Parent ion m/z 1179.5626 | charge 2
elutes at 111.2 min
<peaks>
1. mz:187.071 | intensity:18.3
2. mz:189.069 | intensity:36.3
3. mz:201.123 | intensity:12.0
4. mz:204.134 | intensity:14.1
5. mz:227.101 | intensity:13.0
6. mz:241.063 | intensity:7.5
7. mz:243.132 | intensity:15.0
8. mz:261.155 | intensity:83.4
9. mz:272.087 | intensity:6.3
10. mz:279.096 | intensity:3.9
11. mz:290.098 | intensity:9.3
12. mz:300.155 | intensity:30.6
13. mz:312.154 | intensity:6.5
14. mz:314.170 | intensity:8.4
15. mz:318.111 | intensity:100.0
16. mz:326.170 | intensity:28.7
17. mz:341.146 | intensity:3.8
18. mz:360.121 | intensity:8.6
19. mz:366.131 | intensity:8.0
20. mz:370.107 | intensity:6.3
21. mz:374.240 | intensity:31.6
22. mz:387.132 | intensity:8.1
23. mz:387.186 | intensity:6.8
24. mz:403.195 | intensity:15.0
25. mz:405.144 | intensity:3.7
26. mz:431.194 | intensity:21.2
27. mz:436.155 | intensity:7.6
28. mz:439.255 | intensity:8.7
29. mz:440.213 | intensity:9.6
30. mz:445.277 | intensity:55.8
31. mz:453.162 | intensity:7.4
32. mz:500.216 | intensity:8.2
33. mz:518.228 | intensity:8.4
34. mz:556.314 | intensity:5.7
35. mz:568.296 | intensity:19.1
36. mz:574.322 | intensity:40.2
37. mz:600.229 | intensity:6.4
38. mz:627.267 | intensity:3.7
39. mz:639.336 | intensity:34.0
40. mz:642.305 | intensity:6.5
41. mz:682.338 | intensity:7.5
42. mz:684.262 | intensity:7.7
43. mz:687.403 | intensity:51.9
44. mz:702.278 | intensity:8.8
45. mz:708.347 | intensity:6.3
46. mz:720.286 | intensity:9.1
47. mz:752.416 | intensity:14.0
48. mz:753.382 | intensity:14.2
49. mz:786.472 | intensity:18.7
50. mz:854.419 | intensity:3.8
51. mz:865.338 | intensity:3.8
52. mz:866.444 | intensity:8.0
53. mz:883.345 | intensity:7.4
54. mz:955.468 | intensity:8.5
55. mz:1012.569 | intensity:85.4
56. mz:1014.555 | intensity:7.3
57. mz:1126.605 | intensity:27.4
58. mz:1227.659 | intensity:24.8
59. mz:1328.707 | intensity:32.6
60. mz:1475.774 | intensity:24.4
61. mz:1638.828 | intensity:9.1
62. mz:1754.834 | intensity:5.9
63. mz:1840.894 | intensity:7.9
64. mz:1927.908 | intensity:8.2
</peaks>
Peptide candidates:
* MGELSSDYFTTNPEVLEAIGGK | firm
PTMs: none
Chemical formula: C103H160N24O37S
Theoretical neutral mass: 2357.1097 Da
Error: +0.4 ppm
Explained intensity: 86%
Bond coverage: 17 of 21
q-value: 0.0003
Stretches of unproven order: M1-G2, S6-D7, P13-E14, G21-K22
Explained peaks:
<peaks>
1. mz:187.071 | intensity:18.3 | ion:internal-GE
2. mz:189.069 | intensity:36.3 | ion:b2
3. mz:201.123 | intensity:12.0 | ion:internal-LS
4. mz:204.134 | intensity:14.1 | ion:y2
5. mz:227.101 | intensity:13.0 | ion:internal-PE
6. mz:241.063 | intensity:7.5 | ion:unknown
7. mz:243.132 | intensity:15.0 | ion:internal-EL
8. mz:261.155 | intensity:83.4 | ion:y3
9. mz:272.087 | intensity:6.3 | ion:internal-SSD-H2O
10. mz:279.096 | intensity:3.9 | ion:internal-DY
11. mz:290.098 | intensity:9.3 | ion:internal-SSD
12. mz:300.155 | intensity:30.6 | ion:internal-GEL
13. mz:312.154 | intensity:6.5 | ion:unknown
14. mz:314.170 | intensity:8.4 | ion:internal-LEA
15. mz:318.111 | intensity:100.0 | ion:b3
16. mz:326.170 | intensity:28.7 | ion:internal-PEV
17. mz:341.146 | intensity:3.8 | ion:internal-NPE
18. mz:360.121 | intensity:8.6 | ion:unknown
19. mz:366.131 | intensity:8.0 | ion:internal-SDY
20. mz:370.107 | intensity:6.3 | ion:unknown
21. mz:374.240 | intensity:31.6 | ion:y4
22. mz:387.132 | intensity:8.1 | ion:unknown
23. mz:387.186 | intensity:6.8 | ion:internal-GELS
24. mz:403.195 | intensity:15.0 | ion:unknown
25. mz:405.144 | intensity:3.7 | ion:unknown
26. mz:431.194 | intensity:21.2 | ion:b4
27. mz:436.155 | intensity:7.6 | ion:unknown
28. mz:439.255 | intensity:8.7 | ion:internal-PEVL
29. mz:440.213 | intensity:9.6 | ion:internal-NPEV
30. mz:445.277 | intensity:55.8 | ion:y5
31. mz:453.162 | intensity:7.4 | ion:internal-SSDY
32. mz:500.216 | intensity:8.2 | ion:b5-H2O
33. mz:518.228 | intensity:8.4 | ion:b5
34. mz:556.314 | intensity:5.7 | ion:y6-H2O
35. mz:568.296 | intensity:19.1 | ion:internal-PEVLE
36. mz:574.322 | intensity:40.2 | ion:y6
37. mz:600.229 | intensity:6.4 | ion:unknown
38. mz:627.267 | intensity:3.7 | ion:unknown
39. mz:639.336 | intensity:34.0 | ion:internal-PEVLEA
40. mz:642.305 | intensity:6.5 | ion:unknown
41. mz:682.338 | intensity:7.5 | ion:unknown
42. mz:684.262 | intensity:7.7 | ion:unknown
43. mz:687.403 | intensity:51.9 | ion:y7
44. mz:702.278 | intensity:8.8 | ion:b7-H2O
45. mz:708.347 | intensity:6.3 | ion:unknown
46. mz:720.286 | intensity:9.1 | ion:b7
47. mz:752.416 | intensity:14.0 | ion:unknown
48. mz:753.382 | intensity:14.2 | ion:unknown
49. mz:786.472 | intensity:18.7 | ion:y8
50. mz:854.419 | intensity:3.8 | ion:unknown
51. mz:865.338 | intensity:3.8 | ion:b8-H2O
52. mz:866.444 | intensity:8.0 | ion:unknown
53. mz:883.345 | intensity:7.4 | ion:b8
54. mz:955.468 | intensity:8.5 | ion:y18-H2O++
55. mz:1012.569 | intensity:85.4 | ion:y10
56. mz:1014.555 | intensity:7.3 | ion:unknown
57. mz:1126.605 | intensity:27.4 | ion:y11
58. mz:1227.659 | intensity:24.8 | ion:y12
59. mz:1328.707 | intensity:32.6 | ion:y13
60. mz:1475.774 | intensity:24.4 | ion:y14
61. mz:1638.828 | intensity:9.1 | ion:y15
62. mz:1754.834 | intensity:5.9 | ion:unknown
63. mz:1840.894 | intensity:7.9 | ion:y17
64. mz:1927.908 | intensity:8.2 | ion:unknown
</peaks>

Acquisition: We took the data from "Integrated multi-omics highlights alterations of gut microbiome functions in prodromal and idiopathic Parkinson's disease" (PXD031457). Sample details: organism: human gut metagenome; material: feces. enzyme=trypsin. The experiment used Q Exactive HF as its mass spectrometer.